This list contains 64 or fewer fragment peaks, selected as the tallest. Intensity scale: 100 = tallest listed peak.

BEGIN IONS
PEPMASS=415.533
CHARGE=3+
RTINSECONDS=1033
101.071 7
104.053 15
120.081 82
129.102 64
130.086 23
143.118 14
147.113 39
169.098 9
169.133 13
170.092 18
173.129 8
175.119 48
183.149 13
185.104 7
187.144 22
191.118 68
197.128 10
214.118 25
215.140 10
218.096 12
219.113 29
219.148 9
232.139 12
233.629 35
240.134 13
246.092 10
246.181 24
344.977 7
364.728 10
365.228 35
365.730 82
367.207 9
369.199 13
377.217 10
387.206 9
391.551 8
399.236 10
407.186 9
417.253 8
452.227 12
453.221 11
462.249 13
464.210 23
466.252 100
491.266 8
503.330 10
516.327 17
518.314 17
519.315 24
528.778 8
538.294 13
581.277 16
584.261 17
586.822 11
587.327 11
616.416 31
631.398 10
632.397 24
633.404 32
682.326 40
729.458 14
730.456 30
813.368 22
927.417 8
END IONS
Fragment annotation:
175.119: y1
232.139: y2
369.199: y3
185.104: y3++
466.252: y4
233.629: y4++
581.277: y5
682.326: y6
813.368: y7
407.186: y7++
927.417: y8
464.210: y8++
219.113: b2
191.118: a2
104.053: Imm-M
120.081: Imm-F
Shortlist:
* AFVNMTDPHGR	0.99
Mods: none; Backbone bonds with an ion: 9 of 10; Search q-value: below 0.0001; Protein match: Ankyrin (Amuc_1063, B2UR04); Protein positions: 91-101; Species: Akkermansia muciniphila; Residues the ladder does not order: A1-F2

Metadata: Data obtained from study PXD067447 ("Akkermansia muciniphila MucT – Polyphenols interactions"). The sample material stems from Akkermansia muciniphila ATCC BAA-835. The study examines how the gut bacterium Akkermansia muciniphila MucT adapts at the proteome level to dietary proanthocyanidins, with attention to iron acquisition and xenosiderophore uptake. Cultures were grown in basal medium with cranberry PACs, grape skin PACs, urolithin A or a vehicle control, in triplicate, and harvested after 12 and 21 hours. Recorded for this sample: strain: MucT (ATCC BAA-835); material: cells; medium: basal medium; treatment: vehicle control; time: 21 h. The sample was digested using trypsin. The spectra come from Orbitrap Exploris 480, and fragmentation was by HCD.